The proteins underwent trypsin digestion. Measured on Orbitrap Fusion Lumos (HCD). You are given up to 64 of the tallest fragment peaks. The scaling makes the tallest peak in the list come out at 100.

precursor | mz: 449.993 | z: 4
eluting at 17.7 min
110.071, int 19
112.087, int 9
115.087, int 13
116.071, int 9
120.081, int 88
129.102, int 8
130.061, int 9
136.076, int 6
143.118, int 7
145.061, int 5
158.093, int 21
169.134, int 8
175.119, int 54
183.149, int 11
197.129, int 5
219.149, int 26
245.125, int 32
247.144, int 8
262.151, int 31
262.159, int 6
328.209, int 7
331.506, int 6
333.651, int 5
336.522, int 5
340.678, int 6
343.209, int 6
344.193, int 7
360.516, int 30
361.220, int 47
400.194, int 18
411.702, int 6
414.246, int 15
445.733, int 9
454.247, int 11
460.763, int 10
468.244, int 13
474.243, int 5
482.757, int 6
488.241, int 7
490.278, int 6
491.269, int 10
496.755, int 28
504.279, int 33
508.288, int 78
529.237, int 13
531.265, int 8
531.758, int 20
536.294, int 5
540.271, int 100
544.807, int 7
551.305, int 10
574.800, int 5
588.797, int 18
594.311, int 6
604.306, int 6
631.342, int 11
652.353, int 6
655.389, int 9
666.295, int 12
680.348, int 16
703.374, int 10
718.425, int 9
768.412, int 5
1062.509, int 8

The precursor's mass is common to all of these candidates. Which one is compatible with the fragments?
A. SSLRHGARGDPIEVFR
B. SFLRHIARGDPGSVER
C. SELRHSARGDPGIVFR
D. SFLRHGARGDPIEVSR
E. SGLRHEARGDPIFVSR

Answer: E (SGLRHEARGDPIFVSR).

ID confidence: confident, 99%
Ions assigned: b10^2+ 540.271 | F immonium 120.081 | y4 508.288 | y1 175.119 | y3 361.220 | y2-NH3 245.125 | y2 262.151 | b10^3+ 360.516 | internal-FV-CO 219.149 | y1-NH3 158.093 | b10-NH3^2+ 531.758 | H immonium 110.071 | internal-ARGD 400.194 | b11^2+ 588.797 | b6 680.348 | b4 414.246 | b8^2+ 454.247 | b5 551.305 | y6 718.425 | R-NH3 immonium 112.087 | b10-NH3 1062.509 | internal-FV 247.144 | b10-H2O^2+ 531.265 | y3-NH3 344.193 | b9^2+ 482.757 | a6 652.353 | b6^2+ 340.678 | y3-H2O 343.209 | y4-H2O 490.278 | internal-LRHE 536.294 | b14^2+ 768.412 | b9-NH3^2+ 474.243 | b2 145.061